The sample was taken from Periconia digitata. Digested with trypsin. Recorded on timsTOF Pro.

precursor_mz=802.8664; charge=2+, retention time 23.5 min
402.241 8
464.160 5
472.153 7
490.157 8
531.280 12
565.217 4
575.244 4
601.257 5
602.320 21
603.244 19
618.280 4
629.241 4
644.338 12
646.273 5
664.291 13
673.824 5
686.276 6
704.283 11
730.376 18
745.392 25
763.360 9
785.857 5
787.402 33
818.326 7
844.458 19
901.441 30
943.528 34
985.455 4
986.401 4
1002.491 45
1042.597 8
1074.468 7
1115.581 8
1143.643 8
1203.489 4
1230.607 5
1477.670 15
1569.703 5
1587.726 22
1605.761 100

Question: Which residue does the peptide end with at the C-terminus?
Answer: Arginine, R.

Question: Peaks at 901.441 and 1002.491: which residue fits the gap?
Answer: The spacing comes out at 101.050. That corresponds to threonine (T), residue mass 101.048.

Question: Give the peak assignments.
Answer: 402.241: y4; 531.280: y5; 602.320: y6; 730.376: y7; 787.402: y8; 901.441: y9; 1002.491: y10; 1115.581: y11; 1230.607: y12; 490.157: b5; 603.244: b6; 704.283: b7; 818.326: b8; 1074.468: b11; 1203.489: b12; 985.455: y10-NH3; 472.153: b5-H2O; 686.276: b7-H2O; 986.401: b10-NH3; 575.244: a6

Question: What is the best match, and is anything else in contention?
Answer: GAMDDLTNGQAEAVGR [high]